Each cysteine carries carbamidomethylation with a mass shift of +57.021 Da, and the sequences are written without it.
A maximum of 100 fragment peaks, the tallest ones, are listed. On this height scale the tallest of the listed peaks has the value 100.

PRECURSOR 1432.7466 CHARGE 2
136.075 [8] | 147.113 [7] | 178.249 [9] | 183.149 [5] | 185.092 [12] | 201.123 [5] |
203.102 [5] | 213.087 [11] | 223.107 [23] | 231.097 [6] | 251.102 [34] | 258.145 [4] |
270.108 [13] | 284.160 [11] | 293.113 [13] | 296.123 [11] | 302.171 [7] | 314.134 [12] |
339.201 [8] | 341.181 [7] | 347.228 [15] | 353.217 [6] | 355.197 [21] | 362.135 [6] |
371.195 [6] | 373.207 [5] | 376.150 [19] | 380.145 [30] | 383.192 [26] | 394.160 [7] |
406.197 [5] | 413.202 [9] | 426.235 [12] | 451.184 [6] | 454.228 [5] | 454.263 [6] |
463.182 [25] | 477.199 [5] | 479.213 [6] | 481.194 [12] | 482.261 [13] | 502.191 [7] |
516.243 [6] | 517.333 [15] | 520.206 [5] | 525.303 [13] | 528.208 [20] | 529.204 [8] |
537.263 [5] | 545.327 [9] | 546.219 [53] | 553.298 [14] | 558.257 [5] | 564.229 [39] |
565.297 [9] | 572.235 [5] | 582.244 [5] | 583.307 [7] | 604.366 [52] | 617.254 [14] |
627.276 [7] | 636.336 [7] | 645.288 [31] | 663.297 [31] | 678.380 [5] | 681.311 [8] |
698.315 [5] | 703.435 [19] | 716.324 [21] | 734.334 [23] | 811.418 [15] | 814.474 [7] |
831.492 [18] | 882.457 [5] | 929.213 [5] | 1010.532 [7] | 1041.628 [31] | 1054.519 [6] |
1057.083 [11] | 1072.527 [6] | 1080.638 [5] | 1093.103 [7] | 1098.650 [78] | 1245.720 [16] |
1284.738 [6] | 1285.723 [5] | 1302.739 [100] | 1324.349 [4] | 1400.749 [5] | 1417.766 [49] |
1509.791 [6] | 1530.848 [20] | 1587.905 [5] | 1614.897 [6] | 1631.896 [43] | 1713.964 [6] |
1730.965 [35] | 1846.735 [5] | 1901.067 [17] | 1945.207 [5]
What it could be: {"SYETTVAPDGIVTLDGFGPIQVSGLTVK": "99%"}
Formula: C129H206N30O43
Share of listed intensity explained: 68%
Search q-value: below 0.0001
Order taken from the database: S1-Y2, P8-D9, G10-I11, P19-I20, G24-L25, T26-V27
Marked peaks:
  136.08 Imm-Y
  147.11 y1
  185.09 int(PD-28)
  201.12 int(TV)
  203.10 int(TT)
  213.09 int(PD)
  223.11 a2
  231.10 int(ET)
  251.10 b2
  258.15 int(SGL)
  270.11 int(PDG)
  284.16 int(TTV-18)
  293.11 int(YE)
  302.17 int(TTV)
  339.20 int(PIQ)
  347.23 y3
  362.14 b3-18
  373.21 int(TTVA)
  376.15 int(YET-18)
  380.15 b3
  383.19 int(VAPD)
  394.16 int(YET)
  463.18 b4-18
  481.19 b4
  482.26 int(PDGIV)
  517.33 y5
  525.30 int(PIQVS)
  564.23 b5-18
  582.24 b5
  583.31 int(PDGIVT)
  604.37 y6
  663.30 b6-18
  681.31 b6
  703.44 y7
  734.33 b7-18
  831.49 y8
  1041.63 y10
  1057.08 y21^2
  1080.64 y11-18
  1098.65 y11
  1245.72 y12
  1284.74 y13-18
  1285.72 y13-17
  1302.74 y13
  1400.75 y14-17
  1417.77 y14
  1530.85 y15
  1631.90 y16
  1730.97 y17
  1901.07 y19

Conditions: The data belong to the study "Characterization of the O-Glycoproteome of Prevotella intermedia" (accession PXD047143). In terms of species, the sample is from Prevotella intermedia ATCC 25611 = DSM 20706. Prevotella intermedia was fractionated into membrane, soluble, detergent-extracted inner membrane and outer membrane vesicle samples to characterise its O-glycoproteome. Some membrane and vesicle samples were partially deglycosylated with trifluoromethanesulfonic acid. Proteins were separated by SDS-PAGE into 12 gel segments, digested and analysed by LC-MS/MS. Sample conditions: strain: ATCC 25611. The protein sample was treated with trypsin for digestion. Mass spectrometer used: Orbitrap Fusion Lumos.